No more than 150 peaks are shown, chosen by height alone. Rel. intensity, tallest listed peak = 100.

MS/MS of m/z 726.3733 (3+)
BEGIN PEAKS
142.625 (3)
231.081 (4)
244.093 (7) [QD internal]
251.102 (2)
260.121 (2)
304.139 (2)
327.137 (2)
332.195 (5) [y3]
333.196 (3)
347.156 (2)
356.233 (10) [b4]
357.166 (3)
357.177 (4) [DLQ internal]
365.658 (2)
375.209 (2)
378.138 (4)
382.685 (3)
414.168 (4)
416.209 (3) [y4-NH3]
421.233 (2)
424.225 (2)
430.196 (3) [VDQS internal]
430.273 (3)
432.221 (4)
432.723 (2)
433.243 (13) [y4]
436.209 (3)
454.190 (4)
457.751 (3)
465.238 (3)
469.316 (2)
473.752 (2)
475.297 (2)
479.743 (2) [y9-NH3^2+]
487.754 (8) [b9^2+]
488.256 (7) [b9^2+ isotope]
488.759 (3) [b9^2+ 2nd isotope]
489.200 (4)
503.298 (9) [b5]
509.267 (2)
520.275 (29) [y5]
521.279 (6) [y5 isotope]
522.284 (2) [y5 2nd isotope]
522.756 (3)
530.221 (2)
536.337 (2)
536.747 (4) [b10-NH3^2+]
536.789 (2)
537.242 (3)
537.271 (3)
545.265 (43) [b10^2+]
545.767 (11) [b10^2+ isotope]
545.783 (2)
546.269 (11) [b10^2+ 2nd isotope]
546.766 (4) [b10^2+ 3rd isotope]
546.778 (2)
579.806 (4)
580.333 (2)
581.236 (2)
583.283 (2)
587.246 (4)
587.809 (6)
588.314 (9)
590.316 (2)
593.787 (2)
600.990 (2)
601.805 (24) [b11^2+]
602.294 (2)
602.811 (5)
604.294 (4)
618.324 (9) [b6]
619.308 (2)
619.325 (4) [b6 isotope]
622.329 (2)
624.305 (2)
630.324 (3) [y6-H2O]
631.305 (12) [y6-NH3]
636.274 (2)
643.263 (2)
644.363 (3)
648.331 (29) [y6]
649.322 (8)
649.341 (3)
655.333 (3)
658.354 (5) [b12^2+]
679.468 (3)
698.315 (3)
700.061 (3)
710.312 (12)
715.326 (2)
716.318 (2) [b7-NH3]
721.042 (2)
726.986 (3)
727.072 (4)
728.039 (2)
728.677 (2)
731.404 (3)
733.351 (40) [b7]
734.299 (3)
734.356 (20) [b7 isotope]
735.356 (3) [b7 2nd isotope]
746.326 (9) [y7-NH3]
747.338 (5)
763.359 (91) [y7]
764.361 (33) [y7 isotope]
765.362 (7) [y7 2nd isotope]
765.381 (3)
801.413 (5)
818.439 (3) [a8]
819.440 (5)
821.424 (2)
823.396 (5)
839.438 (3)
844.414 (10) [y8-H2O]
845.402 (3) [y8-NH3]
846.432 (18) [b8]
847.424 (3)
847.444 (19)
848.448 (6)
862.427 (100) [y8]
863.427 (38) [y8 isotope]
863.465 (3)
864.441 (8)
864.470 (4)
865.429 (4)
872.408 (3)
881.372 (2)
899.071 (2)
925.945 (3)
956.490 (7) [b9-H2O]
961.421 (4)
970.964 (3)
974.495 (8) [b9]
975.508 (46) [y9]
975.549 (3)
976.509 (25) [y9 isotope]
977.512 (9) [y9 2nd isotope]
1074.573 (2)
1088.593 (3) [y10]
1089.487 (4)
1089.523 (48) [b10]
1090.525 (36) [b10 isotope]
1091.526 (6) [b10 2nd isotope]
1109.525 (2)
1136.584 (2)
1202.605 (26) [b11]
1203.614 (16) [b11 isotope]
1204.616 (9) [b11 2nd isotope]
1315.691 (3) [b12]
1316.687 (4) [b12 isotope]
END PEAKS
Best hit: KGGLFDDLQDLLVDQSTGQK (prob. 99%)
Mods: none; Molecular formula: C94H153N25O34; Intensity explained: 73%; Bond coverage: 14 of 19; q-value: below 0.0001; Order taken from the database: K1-L4, G18-K20

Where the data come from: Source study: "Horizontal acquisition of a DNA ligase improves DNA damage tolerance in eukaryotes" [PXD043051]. The sample was taken from Adineta vaga. Sample details: material: whole animal soluble protein extract. The peptides result from digestion with trypsin. Tandem mass spectra were obtained on timsTOF Pro.